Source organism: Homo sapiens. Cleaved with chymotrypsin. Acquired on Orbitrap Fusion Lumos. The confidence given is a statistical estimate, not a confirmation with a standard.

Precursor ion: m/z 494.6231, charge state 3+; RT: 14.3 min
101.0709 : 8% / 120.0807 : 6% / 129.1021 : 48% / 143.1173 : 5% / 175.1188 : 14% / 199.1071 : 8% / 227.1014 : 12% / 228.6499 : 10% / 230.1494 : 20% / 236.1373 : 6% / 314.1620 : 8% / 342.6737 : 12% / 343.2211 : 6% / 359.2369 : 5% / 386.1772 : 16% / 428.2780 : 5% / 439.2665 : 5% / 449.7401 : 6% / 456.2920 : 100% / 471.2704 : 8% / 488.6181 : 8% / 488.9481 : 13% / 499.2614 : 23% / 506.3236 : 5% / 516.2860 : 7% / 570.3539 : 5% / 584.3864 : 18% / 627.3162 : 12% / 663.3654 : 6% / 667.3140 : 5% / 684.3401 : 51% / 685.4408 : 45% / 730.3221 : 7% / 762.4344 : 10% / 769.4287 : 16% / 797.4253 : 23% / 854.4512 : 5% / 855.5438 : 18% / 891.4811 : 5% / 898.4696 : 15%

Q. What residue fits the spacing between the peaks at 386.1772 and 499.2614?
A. The spacing of 113.0842 matches leucine or isoleucine (L/I), whose residue mass is 113.0841.

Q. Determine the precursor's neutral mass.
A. In daltons, 1480.847, from (m/z − 1.00728) × 3.

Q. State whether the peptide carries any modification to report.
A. The answer is no.

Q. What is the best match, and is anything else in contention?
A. RDNIQGITKPAIR
Probability: 0.99

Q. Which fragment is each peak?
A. 101.0709 imm(Q) | 175.1188 y1+ | 228.6499 y4++ | 230.1494 internal TK | 314.1620 b5++ | 342.6737 b6++ | 343.2211 y6++ | 359.2369 y3+ | 386.1772 b3+ | 428.2780 y8++ | 439.2665 y4-NH3+ | 449.7401 b8++ | 456.2920 y4+ | 488.6181 p-H2O+++ | 488.9481 p-NH3+++ | 499.2614 b4+ | 584.3864 y5+ | 627.3162 b5+ | 667.3140 b6-NH3+ | 684.3401 b6+ | 685.4408 y6+ | 769.4287 a7+ | 797.4253 b7+ | 855.5438 y8+ | 898.4696 b8+

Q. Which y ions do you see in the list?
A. y1, y3, y4, y5, y6 and y8.

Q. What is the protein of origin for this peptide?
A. Histone H4 (H4C1, P62805), residues 24 to 36.